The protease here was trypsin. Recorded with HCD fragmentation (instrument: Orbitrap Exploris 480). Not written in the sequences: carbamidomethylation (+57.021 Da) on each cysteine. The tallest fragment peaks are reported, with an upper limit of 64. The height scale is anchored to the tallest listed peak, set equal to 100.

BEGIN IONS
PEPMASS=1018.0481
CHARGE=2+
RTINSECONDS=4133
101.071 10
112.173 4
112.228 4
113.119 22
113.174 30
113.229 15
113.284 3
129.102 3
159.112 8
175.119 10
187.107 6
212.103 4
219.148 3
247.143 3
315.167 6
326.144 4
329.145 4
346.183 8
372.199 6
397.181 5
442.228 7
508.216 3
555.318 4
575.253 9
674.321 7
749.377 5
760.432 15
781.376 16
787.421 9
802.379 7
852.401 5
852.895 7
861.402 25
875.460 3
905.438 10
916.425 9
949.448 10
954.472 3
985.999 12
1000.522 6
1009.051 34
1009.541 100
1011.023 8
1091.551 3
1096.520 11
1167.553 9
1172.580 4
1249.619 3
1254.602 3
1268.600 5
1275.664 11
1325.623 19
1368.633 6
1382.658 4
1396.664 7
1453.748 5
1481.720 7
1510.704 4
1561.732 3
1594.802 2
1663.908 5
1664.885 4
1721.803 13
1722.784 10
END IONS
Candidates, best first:
* QSRPLPLAPAEDAISQSVR, highly likely
Modifications: none
Chemical formula: C87H147N27O29
Monoisotopic mass: 2034.0858 Da
Mass error: -2.0 ppm
Explained intensity: 34%
Bonds covered: 6 of 18
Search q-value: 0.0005
Observed mass: 2034.082 Da
Fragment annotation:
y1 175.12
y7 760.43
y8 875.46
y11 1172.58
y14 1453.75
y16 1663.91
b3 372.20
b12 1275.66
a1 101.07
precursor-H2O(2+) 1009.05
precursor-NH3(2+) 1009.54
Probably co-isolated: SVQPNNAGTAFFQVNDGNR [z=2] - b2 187.11, b3 315.17, y3 346.18, y5 575.25, y6 674.32, y7 802.38, y8 949.45, y9 1096.52, y10 1167.55, y11 1268.60, y12 1325.62, y13 1396.66, y14 1510.70, y16 1721.80